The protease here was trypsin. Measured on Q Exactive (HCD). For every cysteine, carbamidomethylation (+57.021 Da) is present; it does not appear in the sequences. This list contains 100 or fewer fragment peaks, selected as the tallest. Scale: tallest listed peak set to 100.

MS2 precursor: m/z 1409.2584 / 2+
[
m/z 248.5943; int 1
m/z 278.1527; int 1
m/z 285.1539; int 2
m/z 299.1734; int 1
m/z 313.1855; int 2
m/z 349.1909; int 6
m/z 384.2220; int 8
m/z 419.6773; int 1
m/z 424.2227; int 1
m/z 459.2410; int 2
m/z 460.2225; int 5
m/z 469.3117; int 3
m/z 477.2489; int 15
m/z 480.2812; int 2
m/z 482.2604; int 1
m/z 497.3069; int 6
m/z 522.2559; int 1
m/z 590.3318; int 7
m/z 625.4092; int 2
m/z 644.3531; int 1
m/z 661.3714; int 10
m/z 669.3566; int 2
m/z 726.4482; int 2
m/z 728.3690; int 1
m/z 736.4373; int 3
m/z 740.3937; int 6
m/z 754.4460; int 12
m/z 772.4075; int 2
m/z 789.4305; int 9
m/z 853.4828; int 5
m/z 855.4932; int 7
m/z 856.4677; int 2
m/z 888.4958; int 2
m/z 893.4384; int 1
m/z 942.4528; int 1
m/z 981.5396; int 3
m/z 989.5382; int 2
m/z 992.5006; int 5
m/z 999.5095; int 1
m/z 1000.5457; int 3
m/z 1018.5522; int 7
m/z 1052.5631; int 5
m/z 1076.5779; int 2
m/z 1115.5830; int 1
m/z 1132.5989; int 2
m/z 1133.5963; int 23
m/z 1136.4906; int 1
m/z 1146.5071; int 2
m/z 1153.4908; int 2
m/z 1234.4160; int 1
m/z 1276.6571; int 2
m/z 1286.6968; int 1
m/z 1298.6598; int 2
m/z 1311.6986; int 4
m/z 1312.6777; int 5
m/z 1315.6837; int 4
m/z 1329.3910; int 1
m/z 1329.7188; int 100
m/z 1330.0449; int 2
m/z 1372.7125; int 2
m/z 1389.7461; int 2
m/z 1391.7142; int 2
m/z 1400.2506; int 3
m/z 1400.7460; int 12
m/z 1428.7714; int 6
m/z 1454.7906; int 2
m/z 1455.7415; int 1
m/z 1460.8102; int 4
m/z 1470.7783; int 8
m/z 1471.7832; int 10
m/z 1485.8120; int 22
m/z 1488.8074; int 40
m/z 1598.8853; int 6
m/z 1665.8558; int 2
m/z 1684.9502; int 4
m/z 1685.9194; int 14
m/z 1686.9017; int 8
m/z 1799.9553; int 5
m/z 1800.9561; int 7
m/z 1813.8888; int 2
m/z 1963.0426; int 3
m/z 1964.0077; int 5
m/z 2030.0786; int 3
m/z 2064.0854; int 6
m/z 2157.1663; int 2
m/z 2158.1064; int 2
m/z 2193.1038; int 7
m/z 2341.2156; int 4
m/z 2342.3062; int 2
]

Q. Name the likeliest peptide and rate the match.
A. VLNGLKETYNSLGVPVGSTVQAIQAMK
Match confidence: 99%
Next best: none in contention

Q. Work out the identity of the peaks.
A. 1329.7188 y13, 1488.8074 b14, 1133.5963 y11, 1485.8120 y15, 477.2489 y4, 1685.9194 y17, 1400.7460 parent-NH3^2, 754.4460 b7, 661.3714 y6, 1471.7832 b14-NH3, 789.4305 y7, 384.2220 b4, 1470.7783 b14-H2O, 590.3318 y5, 1800.9561 y18 13C, 1018.5522 b9, 2193.1038 y21, 855.4932 b8, 2064.0854 y20, 1428.7714 y14, 349.1909 y3, 497.3069 b5, 1598.8853 y16, 1312.6777 y13-NH3, 1799.9553 y18, 460.2225 y4-NH3, 1315.6837 b12-NH3, 1311.6986 y13-H2O, 1460.8102 a14, 1684.9502 b16, 1963.0426 y19, 736.4373 b7-H2O, 469.3117 a5, 1400.2506 parent-H2O^2, 1000.5457 b9-H2O, 1389.7461 b13, 772.4075 y7-NH3, 1132.5989 b10, 888.4958 y8, 2157.1663 b21, 285.1539 int LNG, 459.2410 y4-H2O, 989.5382 y9, 625.4092 b6, 313.1855 int QAI, 1372.7125 b13-NH3, 1076.5779 y10, 480.2812 b5-NH3, 726.4482 a7, 278.1527 y2, 644.3531 y6-NH3, 522.2559 int KETY, 1115.5830 b10-NH3, 299.1734 int VQA

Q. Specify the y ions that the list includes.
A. y2, y3, y4, y5, y6, y7, y8, y9, y10, y11, y13, y14, y15, y16, y17, y18, y19, y20 and y21.

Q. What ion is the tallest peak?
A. m/z 1329.7188, ion y13, the last 13 residues (PVGSTVQAIQAMK), charge 1+.

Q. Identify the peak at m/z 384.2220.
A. Peak m/z 384.2220 -> b4: the first 4 residues (VLNG), charge 1+.

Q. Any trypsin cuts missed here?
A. 1; cleavage was missed after K6.